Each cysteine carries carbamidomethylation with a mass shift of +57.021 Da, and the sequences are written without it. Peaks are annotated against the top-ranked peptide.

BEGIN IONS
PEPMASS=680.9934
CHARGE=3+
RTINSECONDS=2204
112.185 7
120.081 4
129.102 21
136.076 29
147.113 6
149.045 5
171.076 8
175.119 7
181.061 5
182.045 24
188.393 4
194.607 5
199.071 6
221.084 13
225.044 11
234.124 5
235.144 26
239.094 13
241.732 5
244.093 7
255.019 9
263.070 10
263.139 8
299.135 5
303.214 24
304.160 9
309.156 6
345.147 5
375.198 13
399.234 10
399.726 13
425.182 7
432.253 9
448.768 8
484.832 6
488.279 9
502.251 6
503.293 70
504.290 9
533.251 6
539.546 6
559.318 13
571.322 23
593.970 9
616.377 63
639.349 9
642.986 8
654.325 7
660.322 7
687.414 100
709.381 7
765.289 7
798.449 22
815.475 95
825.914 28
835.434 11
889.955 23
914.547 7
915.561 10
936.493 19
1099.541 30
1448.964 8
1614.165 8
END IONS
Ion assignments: y1 +K at 147.113 | y2 +R at 303.214 | y3 +E at 432.253 | y4 +A at 503.293 | y5 +L at 616.377 | y6 +A at 687.414 | y7 +Q at 815.475 | y8 +V at 914.547 | y15++ at 825.914 | y16++ +K at 889.955 | b2 +DM(ox) at 263.070 | b6 at 765.289 | y1-H2O at 129.102 | y7-NH3 at 798.449 | y7-H2O++ at 399.234 | y7-NH3++ at 399.726 | y8-H2O++ at 448.768 | b2-CH4SO at 199.071 | int. DQ at 244.093
Hits:
  DM(ox)KDQMSTSSVQALAERK (secure)
Calculated mass: 2039.9616 Da; Mass error: -1.6 ppm; Matched intensity: 54%; Protein: Syntaxin-6 (STX6, O43752); Observed mass: 2039.958 Da

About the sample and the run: The sample was prepared from Homo sapiens. Cleaved with trypsin. Fragmentation: HCD.